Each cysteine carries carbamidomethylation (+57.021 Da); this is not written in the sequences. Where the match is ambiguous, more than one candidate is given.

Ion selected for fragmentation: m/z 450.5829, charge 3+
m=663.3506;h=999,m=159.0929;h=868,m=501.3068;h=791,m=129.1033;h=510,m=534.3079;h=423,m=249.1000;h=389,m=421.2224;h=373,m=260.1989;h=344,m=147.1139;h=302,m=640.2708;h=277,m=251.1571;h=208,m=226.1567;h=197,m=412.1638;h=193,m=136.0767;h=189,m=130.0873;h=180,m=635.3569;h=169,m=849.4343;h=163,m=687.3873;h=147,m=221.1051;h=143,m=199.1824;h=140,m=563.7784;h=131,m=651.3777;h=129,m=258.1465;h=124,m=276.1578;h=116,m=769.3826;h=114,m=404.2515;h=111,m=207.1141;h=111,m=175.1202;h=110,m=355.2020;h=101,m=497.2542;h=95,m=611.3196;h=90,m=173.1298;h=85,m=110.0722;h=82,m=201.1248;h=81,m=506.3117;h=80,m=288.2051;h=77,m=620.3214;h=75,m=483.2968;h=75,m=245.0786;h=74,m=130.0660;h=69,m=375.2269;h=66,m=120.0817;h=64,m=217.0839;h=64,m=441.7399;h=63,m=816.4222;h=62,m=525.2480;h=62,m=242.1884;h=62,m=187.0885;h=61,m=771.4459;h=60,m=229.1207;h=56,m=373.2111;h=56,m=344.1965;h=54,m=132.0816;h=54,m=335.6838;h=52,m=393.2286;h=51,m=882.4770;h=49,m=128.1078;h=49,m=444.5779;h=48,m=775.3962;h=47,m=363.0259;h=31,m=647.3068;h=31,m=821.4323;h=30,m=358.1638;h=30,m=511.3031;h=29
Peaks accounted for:
  129.10 y1-H2O
  130.09 y1-NH3
  136.08 Y immonium
  147.11 y1
  159.09 W immonium
  226.16 internal PK
  251.16 y4++
  258.15 y2-H2O
  276.16 y2
  335.68 y5-NH3++
  344.20 y5++
  355.20 internal PKE
  393.23 a3
  404.25 y3
  421.22 b3
  444.58 prec-H2O+++
  483.30 y4-H2O
  501.31 y4
  506.31 a4
  534.31 b4
  635.36 a5
  663.35 b5
  687.39 y5
  821.43 a6
  849.43 b6
Best hit: RTYLEWPKEK
Confidence in the match: 0.99
Chemical formula: C63H96N16O17; Precursor mass error: +9.6 ppm; Bond coverage: 7 of 9; Protein: Toll-like receptor 1 (TLR1, Q15399); Observed mass: 1348.727 Da; Stretches of unproven order: R1-Y3

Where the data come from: The sample was taken from Homo sapiens. Proteins were subjected to digestion with trypsin. MS/MS fragmentation: HCD.